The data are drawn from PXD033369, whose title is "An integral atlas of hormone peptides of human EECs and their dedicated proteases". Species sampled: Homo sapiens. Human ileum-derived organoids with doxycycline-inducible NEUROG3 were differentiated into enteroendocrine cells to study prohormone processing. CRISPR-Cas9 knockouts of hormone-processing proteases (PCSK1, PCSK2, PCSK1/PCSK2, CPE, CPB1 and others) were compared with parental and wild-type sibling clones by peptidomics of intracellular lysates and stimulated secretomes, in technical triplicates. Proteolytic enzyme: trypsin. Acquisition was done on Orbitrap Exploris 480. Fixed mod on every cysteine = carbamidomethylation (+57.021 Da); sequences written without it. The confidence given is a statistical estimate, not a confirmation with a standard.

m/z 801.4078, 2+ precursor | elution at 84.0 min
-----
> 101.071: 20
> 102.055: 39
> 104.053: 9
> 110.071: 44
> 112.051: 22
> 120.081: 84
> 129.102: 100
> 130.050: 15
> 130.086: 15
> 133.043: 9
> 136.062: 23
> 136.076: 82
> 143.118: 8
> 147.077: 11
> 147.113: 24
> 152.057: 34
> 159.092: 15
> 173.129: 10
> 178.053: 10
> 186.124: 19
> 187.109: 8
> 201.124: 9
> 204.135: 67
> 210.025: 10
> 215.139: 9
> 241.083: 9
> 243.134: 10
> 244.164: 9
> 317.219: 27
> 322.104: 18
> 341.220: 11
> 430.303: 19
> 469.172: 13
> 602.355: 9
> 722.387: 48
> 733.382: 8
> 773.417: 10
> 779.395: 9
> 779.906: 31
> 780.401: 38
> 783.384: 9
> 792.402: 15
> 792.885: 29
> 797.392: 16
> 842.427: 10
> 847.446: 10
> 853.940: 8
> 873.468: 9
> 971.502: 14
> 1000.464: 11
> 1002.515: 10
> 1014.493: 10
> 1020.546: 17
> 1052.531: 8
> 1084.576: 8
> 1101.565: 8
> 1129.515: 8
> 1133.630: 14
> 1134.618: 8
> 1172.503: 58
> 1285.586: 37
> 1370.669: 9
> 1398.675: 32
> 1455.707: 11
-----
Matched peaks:
mz,ion
147.113,y1 +K
204.135,y2 +G
317.219,y3 +L
430.303,y4 +I
602.355,y6 +GD
1020.546,y9 +FRD
1133.630,y10 +L
722.387,y12 2+ +YF
322.104,b2 +[Carbamyl]-DY
469.172,b3 +F
1000.464,b7
1172.503,b9 +GD
1285.586,b10 +I
1398.675,b11 +L
1455.707,b12 +G
129.102,y1-H2O
130.086,y1-NH3
186.124,y2-H2O
187.109,y2-NH3
1370.669,a11
792.402,prec-H2O 2+
792.885,prec-NH3 2+
120.081,imm. F
136.076,imm. Y
Top candidate: [Carbamyl]-DYFLFRDGDILGK (0.80)